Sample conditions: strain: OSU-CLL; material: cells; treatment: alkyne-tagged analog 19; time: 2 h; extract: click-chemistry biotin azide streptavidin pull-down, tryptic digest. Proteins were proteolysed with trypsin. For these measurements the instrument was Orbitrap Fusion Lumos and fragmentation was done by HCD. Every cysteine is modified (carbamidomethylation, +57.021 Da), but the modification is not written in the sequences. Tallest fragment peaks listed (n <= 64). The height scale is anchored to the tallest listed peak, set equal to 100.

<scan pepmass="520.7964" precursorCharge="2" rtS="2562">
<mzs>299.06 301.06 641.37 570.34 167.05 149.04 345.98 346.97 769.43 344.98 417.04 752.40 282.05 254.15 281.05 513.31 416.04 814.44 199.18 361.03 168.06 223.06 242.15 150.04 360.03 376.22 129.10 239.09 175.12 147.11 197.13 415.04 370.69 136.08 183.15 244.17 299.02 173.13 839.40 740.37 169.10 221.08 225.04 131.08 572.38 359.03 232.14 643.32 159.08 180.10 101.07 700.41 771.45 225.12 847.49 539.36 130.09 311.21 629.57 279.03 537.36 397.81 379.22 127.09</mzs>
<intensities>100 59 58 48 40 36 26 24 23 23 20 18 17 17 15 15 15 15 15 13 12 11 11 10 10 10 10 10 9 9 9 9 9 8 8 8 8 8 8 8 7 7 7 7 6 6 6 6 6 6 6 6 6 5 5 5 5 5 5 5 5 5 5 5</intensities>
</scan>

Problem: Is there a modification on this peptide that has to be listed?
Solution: The answer is no.

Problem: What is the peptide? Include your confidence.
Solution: GTLQAGPALGR (confidence 99%)

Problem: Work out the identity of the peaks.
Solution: 175.12: y1; 232.14: y2; 513.31: y5; 570.34: y6; 641.37: y7; 769.43: y8; 159.08: b2; 752.40: y8-NH3; 254.15: b3-H2O; 131.08: a2; 244.17: a3; 242.15: internal-ALG; 101.07: imm Q

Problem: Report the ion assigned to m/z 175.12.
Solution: m/z 175.12 is labelled y1, which refers to the last residue (R), charge 1+.

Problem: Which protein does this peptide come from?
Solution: ATP-dependent DNA helicase Q4 (RECQL4, O94761), residues 115 to 125.

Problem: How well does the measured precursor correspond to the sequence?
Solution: By calculation the m/z is 520.7960, which means an error of +0.8 ppm.